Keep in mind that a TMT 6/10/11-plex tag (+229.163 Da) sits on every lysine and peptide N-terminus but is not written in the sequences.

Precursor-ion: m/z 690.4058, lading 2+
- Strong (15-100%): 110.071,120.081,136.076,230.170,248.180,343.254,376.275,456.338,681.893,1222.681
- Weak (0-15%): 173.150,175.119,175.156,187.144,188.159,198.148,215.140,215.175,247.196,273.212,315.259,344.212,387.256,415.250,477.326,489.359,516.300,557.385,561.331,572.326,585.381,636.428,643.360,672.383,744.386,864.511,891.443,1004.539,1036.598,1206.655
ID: NATNNFIK 0.99
Elemental formula: C56[13C]8H104N14[15N]2O17 | Monoisotopic mass: 1378.7974 Da | Error: -0.3 ppm | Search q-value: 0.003 | Source protein: Eukaryotic translation initiation factor 3 subunit M (PF3D7_0418200, Q8I1Q5) | Residues: 129-136 | Species: Plasmodium falciparum | Neutral mass: 1378.797 Da | Termini: one end was not made by the enzyme | Order not fixed by the main ion series: none
Peak assignments: 120.08 immonium F, 230.17 whole tag, 344.21 b1, 376.28 y1, 387.26 a2, 415.25 b2, 489.36 y2, 516.30 b3, 636.43 y3, 681.89 parent-NH3++, 744.39 b5, 864.51 y5, 891.44 b6, 1004.54 b7, 1036.60 y7

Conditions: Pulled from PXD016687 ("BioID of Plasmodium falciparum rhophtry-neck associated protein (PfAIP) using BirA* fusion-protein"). organism=Plasmodium falciparum. Experimental condition: material: schizont-infected erythrocytes; genotype: PfAIP-2xFKBP-GFP with mCherry-FRB-BirA* ligase; extract: streptavidin enrichment of biotinylated proteins; method: TMT labelling, nanoLC-MS/MS Q Exactive Plus, positive DDA; mixed samples: rapalog-treated and untreated. Protease used: trypsin.